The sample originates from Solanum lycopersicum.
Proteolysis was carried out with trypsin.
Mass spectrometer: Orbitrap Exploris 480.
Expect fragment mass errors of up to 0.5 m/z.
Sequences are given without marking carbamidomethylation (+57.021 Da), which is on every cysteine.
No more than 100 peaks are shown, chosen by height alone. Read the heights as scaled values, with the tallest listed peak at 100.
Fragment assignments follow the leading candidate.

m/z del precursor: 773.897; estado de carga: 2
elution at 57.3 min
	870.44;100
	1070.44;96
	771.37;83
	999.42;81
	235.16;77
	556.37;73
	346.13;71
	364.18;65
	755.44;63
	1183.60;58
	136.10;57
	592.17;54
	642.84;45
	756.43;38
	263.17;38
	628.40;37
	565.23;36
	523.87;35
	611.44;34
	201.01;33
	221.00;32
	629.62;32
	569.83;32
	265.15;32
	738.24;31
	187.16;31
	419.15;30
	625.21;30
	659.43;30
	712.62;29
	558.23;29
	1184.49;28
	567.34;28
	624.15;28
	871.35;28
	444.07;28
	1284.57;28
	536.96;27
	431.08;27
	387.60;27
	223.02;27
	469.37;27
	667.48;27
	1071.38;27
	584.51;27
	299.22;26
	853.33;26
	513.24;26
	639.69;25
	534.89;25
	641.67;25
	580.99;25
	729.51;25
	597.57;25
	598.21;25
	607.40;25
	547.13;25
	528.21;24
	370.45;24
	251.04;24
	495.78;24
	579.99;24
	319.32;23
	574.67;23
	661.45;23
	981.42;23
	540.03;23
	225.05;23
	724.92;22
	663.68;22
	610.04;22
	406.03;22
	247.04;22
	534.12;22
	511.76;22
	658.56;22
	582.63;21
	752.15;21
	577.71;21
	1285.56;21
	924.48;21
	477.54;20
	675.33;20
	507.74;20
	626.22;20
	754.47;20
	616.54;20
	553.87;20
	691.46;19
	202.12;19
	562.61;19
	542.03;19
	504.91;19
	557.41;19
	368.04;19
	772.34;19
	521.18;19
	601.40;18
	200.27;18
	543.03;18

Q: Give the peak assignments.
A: y4 (419.15) | y5 +H (556.37) | y7 +SQ (771.37) | y8 +V (870.44) | y9 +E (999.42) | y10 +A (1070.44) | y11 +L (1183.60) | y11(2+) (592.17) | y12 +T (1284.57) | y12(2+) (642.84) | b2 +VY (263.17) | b3 +T (364.18) | b3-H2O (346.13) | b6-H2O (659.43) | a2 (235.16) | imm Y (136.10) | y5 iso1 (557.41) | y7 iso1 (772.34) | y8 iso1 (871.35) | y10 iso1 (1071.38) | y11 iso1 (1184.49) | y12 iso1 (1285.56)

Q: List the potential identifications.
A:
1. VYTLAEVSQHNSAK	very high